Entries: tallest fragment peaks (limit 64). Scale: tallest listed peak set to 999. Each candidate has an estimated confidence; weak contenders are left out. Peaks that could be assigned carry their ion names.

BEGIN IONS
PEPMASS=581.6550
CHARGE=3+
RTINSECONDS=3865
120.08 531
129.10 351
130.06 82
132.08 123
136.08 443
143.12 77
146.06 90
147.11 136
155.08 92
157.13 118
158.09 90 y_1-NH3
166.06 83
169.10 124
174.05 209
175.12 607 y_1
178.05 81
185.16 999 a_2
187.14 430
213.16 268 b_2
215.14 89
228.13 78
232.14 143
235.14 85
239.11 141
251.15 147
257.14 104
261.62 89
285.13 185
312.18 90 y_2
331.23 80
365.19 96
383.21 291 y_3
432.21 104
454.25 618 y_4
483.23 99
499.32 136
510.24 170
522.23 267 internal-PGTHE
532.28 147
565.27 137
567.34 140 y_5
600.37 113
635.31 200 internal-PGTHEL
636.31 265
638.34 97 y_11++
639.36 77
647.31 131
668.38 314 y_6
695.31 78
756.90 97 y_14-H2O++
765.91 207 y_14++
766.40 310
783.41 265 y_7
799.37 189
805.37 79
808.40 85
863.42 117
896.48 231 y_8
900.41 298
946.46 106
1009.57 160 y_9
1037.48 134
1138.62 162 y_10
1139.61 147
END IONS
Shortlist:
1. VLPGTHELLDTLAAHR	99%
PTMs: none
Chemical formula: C77H127N23O23
Share of listed intensity explained: 42%
Bonds covered: 12 of 15
Measured neutral mass: 1741.943 Da

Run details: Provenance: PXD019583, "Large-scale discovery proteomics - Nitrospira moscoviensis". organism=Nitrospira moscoviensis. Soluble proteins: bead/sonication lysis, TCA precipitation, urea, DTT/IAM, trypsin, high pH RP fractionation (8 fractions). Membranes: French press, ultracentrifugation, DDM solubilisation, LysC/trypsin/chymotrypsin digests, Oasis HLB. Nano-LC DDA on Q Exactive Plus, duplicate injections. Experimental condition: run type: fraction series; strain: M-1; genome: NZ_CP011801.1; material: cells; medium: NOB mineral salts medium with nitrite; setting: membrane bioreactor, steady state; extract: soluble protein fraction, high pH reversed-phase fractionated; fraction: high pH fraction 6. Cleaved with trypsin.